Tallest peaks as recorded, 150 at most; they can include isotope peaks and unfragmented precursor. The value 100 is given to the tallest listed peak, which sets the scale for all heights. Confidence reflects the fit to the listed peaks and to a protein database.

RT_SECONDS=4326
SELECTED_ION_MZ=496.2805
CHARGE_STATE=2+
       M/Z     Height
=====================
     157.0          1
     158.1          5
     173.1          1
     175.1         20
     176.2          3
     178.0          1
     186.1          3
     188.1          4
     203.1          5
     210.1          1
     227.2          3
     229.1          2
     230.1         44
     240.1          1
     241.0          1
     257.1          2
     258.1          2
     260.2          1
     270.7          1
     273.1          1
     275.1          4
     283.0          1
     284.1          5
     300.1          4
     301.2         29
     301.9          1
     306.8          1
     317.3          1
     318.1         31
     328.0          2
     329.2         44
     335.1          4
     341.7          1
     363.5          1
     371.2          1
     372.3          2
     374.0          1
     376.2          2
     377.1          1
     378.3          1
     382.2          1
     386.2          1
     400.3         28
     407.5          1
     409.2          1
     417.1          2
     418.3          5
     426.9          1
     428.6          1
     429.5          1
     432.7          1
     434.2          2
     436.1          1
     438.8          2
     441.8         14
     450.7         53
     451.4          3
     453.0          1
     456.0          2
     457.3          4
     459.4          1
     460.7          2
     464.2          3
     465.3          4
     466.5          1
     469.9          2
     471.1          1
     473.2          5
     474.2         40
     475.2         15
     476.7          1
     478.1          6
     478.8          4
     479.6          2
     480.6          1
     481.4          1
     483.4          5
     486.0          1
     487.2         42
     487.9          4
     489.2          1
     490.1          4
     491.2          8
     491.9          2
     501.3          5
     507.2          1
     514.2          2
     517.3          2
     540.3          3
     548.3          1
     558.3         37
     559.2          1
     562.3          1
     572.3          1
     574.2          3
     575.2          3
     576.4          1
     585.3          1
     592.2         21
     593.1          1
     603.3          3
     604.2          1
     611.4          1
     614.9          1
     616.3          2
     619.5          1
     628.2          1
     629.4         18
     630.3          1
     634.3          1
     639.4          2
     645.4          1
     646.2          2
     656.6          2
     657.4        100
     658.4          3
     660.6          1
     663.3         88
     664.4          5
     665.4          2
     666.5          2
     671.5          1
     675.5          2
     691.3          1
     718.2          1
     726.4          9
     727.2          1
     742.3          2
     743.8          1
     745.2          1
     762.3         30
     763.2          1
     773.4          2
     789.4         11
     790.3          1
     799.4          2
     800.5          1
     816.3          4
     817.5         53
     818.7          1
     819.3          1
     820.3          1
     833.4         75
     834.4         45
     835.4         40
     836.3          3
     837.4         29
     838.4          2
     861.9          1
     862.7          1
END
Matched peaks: 175.1 y1 +R, 335.1 y2 +C(+57.02), 491.2 y4 +GV, 592.2 y5 +T, 663.3 y6 +A, 329.2 b1 +(+229.16)-V, 400.3 b2 +A, 501.3 b3 +T, 558.3 b4 +G, 657.4 b5 +V, 817.5 b6 +C(+57.02), 158.1 y1-17, 318.1 y2-17, 574.2 y5-18, 483.4 b3-18, 540.3 b4-18, 639.4 b5-18, 301.2 a1, 372.3 a2, 629.4 a5, 789.4 a6, 487.2 parent-18^2+, 559.2 b4 M+1, 593.1 y5 M+1, 658.4 b5 M+1, 664.4 y6 M+1
Assignment: (+229.16)-VATGVC(+57.02)R 99%
Modifications: a TMT 6/10/11-plex tag on the N-terminus and carbamidomethylation on C6
Molecular formula: C38[13C]4H75N12[15N]O12S
Calculated mass: 990.5483 Da
Explained intensity: 49%
Bond coverage: 6 of 6
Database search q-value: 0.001
Observed mass: 990.546 Da
Termini: one end was not made by the enzyme

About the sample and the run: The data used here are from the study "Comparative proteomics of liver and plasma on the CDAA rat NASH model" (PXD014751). The material is from Rattus norvegicus. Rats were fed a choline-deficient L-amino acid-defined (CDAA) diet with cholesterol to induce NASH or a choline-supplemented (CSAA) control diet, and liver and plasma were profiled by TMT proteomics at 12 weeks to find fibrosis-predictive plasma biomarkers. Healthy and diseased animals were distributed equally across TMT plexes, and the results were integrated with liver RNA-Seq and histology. Proteolytic enzyme: trypsin. Setup: Orbitrap Fusion Lumos, CID. Fragments were measured at unit resolution, so match them within 0.5 m/z.